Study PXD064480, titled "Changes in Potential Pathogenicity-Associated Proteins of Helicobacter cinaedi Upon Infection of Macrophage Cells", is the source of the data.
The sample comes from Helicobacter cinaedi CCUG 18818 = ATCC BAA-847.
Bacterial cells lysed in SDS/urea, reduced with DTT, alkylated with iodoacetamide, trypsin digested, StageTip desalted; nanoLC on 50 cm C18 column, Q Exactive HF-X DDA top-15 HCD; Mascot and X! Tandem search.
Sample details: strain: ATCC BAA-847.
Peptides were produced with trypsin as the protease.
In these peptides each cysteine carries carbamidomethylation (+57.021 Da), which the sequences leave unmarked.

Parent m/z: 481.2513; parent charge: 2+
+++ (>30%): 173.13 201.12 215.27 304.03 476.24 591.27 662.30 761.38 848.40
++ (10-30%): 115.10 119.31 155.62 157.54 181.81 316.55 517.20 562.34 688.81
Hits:
1) LSVADNSGAK	very strong, 99%
Modified residues: none; Calculated monoisotopic mass: 960.4876 Da; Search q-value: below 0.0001; Protein match: Large ribosomal subunit protein uL14 (rplN, A0AAI8QGM5); Protein positions: 8-17; Taxon: Helicobacter cinaedi; Precursor neutral mass: 960.488 Da; Order not fixed by the main ion series: N6-K10
Identified fragments: 173.13 [a(2)], 201.12 [b(2)], 476.24 [y(5)], 591.27 [y(6)], 662.30 [y(7)], 761.38 [y(8)], 848.40 [y(9)]